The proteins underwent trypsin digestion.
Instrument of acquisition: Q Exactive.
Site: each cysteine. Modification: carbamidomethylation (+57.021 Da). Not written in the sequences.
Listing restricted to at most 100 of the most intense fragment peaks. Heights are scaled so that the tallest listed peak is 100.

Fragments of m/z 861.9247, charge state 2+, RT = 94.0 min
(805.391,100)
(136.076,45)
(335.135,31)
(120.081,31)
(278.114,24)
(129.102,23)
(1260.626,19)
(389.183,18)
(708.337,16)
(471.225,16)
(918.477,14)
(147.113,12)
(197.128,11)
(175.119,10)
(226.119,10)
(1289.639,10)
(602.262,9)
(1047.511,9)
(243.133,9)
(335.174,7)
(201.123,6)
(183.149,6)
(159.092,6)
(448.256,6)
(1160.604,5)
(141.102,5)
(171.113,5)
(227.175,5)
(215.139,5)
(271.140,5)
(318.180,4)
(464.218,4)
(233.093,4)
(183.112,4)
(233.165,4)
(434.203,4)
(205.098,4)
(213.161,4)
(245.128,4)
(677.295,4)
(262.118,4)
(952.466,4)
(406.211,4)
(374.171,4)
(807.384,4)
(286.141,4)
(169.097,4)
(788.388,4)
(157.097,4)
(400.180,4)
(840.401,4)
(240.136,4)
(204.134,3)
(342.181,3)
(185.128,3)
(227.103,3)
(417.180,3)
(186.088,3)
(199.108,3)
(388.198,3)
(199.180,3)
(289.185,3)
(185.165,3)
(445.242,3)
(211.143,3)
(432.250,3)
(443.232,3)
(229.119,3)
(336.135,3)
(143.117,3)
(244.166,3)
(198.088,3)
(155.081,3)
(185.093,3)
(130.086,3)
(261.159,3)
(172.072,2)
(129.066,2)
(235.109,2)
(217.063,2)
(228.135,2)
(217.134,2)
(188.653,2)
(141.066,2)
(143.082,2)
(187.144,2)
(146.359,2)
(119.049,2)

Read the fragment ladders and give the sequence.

The neutral mass calculated from the precursor m/z 861.9247 and charge 2+ is 1721.835 Da.

y series (read from the C-terminus; start 19.018, water plus a proton):
y1 147.113: +128.095 = K
y2 204.134: +57.021 = G
y3 335.174: +131.040 = M
y4 464.218: +129.044 = E
y6 708.337: +244.119 = a gap that could be F + P, or L/I + M
y7 805.391: +97.054 = P
y8 918.477: +113.086 = L/I
y9 1047.511: +129.034 = E
y10 1160.604: +113.093 = L/I
y11 1289.639: +129.035 = E
End of the y ladder to MH+: 433.20 = an unassigned stretch

b series, N-terminal residue first, counted from a proton (1.007):
b2 278.114: +277.107 = a gap that could be N + Y
b3 335.135: +57.021 = G
b4 434.203: +99.068 = V

That gives <277.107>GVELELP<244.119>EMGK; these steps do not settle the rest. Each L may be isoleucine.

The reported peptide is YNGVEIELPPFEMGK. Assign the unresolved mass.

YN weighs 277.106, for the gap of 277.107.
PF weighs 244.121, for the gap of 244.119.
Peptide mass: 1721.833 Da (calculated).

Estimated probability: 0.99
Interpreted peaks:
imm(F): 120.081
y1-H2O: 129.102
y1-NH3: 130.086
imm(Y): 136.076
y1: 147.113
internal-GV: 157.097
internal-NG: 172.072
internal-LP-CO: 183.149
internal-VE-CO: 201.123
y2: 204.134
internal-LP: 211.143
internal-EI-CO: 215.139
internal-PF-CO: 217.134
internal-VE: 229.119
internal-EI: 243.133
internal-PF: 245.128
internal-NGV: 271.140
b2: 278.114
internal-GVE: 286.141
b3: 335.135
y3: 335.174
internal-PPF: 342.181
internal-PFE: 374.171
internal-NGVE: 400.180
a4: 406.211
b4-NH3: 417.180
b4: 434.203
y4: 464.218
internal-PPFE: 471.225
internal-PPFEM: 602.262
y6: 708.337
y7: 805.391
y8: 918.477
y9: 1047.511
y10: 1160.604
y11: 1289.639